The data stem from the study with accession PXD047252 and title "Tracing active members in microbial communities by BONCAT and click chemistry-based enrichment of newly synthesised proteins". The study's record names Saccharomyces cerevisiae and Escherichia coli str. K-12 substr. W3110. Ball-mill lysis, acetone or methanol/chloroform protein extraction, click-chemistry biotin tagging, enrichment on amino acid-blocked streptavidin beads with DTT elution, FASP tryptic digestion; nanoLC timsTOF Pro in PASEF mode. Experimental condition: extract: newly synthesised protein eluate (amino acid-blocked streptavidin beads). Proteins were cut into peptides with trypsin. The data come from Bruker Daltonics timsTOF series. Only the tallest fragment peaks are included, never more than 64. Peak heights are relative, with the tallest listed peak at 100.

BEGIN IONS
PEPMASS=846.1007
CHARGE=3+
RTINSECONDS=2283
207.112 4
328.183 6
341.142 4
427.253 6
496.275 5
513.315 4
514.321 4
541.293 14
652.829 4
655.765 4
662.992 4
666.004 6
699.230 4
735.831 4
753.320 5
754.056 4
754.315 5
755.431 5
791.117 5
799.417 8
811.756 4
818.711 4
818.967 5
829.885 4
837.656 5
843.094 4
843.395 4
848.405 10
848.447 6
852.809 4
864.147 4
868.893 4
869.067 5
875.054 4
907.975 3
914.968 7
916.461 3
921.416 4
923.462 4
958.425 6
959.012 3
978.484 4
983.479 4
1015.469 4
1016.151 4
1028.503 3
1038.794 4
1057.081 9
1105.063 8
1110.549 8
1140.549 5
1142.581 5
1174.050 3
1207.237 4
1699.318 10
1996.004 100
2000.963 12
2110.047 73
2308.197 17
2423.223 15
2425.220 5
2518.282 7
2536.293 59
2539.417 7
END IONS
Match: IDVVNPATEAVISRIPDGQAEDAR
Assignment confidence: 80%
Other possibilities: other (prob. 20%)
Peaks accounted for:
958.43	y9
799.42	y15++
1996.00	y19
2110.05	y20
1105.06	y21++
2308.20	y22
2423.22	y23
328.18	b3
427.25	b4
541.29	b5
2536.29	precursor